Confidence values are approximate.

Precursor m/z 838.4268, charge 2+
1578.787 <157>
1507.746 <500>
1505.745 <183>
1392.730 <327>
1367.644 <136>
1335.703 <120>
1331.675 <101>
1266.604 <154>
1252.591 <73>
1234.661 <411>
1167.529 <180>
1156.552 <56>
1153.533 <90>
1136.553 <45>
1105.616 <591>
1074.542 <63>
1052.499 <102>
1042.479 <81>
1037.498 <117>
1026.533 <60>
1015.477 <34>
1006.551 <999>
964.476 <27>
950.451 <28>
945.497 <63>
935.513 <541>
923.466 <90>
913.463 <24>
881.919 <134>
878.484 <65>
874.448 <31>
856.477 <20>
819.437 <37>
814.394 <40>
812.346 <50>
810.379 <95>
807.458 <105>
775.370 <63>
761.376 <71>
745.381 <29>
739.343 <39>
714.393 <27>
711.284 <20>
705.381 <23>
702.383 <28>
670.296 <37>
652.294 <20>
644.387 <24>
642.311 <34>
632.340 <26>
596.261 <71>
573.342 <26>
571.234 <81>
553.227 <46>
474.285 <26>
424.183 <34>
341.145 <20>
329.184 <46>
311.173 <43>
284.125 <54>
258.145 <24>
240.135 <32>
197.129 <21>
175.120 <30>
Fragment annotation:
  175.120 y1 +R
  474.285 y3 +WL
  573.342 y4 +V
  644.387 y5 +A
  807.458 y6 +Y
  878.484 y7 +A
  935.513 y8 +G
  1006.551 y9 +A
  1105.616 y10 +V
  1234.661 y11 +E
  1335.703 y12 +T
  1392.730 y13 +G
  1507.746 y14 +D
  1578.787 y15 +A
  284.125 b3 +PAD
  341.145 b4 +G
  571.234 b6 +TE
  670.296 b7 +V
  745.381 y14-18(2+)
  424.183 b5-18
  553.227 b6-18
  652.294 b7-18
  642.311 a7
Peptide candidates:
  PADGTEVAGAYAVWLR (99%)
Mods: none | Precursor error: +1.5 ppm | Intensity explained: 62% | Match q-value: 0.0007 | Precursor neutral mass: 1674.839 Da | Stretches of unproven order: W14-L15

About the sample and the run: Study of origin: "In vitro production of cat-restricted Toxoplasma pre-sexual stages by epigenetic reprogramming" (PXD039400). Species in the dataset: Homo sapiens and Toxoplasma gondii RH. Recorded for this sample: strain: RH AP2XII-1 mAID / AP2XI-2 mAID; material: infected human foreskin fibroblast cells; genotype: AP2XII-1 and AP2XI-2 conditional double knockdown (auxin-inducible degron); treatment: indole-3-acetic acid (AP2 depletion); time: 48 h; medium: DMEM with 10% fetal bovine serum. For digestion, trypsin was used. MS used: Q Exactive HF.